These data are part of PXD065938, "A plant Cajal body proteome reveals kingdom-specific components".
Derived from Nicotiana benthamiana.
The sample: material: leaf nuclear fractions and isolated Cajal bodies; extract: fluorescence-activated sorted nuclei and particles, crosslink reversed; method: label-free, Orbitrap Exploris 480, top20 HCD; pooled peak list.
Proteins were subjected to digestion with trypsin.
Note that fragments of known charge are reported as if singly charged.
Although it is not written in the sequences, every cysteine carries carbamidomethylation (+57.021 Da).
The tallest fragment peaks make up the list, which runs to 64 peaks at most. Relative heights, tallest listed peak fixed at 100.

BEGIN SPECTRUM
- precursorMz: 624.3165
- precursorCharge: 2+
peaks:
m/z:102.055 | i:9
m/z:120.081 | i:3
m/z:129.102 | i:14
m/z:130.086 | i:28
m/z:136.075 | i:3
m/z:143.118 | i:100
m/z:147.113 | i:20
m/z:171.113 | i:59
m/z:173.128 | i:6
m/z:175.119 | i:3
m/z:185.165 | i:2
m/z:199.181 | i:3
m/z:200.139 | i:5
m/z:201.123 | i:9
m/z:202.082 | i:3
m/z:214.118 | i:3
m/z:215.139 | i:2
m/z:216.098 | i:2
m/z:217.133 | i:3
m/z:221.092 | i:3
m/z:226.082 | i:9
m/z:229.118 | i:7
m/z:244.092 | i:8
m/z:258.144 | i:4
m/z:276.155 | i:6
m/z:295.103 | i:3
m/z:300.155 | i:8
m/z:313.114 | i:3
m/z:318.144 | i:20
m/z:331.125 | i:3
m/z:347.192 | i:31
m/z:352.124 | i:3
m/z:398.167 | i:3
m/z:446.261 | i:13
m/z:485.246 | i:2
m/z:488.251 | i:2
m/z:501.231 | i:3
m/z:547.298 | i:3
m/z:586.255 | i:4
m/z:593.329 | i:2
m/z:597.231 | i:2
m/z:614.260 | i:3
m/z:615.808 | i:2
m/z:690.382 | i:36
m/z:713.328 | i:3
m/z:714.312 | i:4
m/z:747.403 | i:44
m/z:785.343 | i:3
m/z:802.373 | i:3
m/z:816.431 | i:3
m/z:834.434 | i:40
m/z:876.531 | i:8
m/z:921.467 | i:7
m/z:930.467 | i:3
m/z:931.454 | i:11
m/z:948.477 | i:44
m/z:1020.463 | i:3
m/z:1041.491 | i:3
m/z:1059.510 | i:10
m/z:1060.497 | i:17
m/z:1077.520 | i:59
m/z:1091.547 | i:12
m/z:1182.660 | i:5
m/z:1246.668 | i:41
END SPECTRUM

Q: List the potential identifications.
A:
1) AVENSGPFVAEK, very high

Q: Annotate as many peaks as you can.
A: 147.113: y(1); 276.155: y(2); 347.192: y(3); 446.261: y(4); 593.329: y(5); 690.382: y(6); 747.403: y(7); 834.434: y(8); 948.477: y(9); 1077.520: y(10); 171.113: b(2); 300.155: b(3); 501.231: b(5); 802.373: b(8); 129.102: y(1)-H2O; 130.086: y(1)-NH3; 258.144: y(2)-H2O; 816.431: y(8)-H2O; 930.467: y(9)-H2O; 931.454: y(9)-NH3; 1059.510: y(10)-H2O; 1060.497: y(10)-NH3; 785.343: b(8)-NH3; 143.118: a(2); 615.808: prec-NH3++; 201.123: internal VE-CO; 202.082: internal NS; 216.098: internal EN-CO; 226.082: internal EN-H2O; 229.118: internal VE; 244.092: internal EN; 313.114: internal ENS-H2O; 331.125: internal ENS; 102.055: E immonium; 120.081: F immonium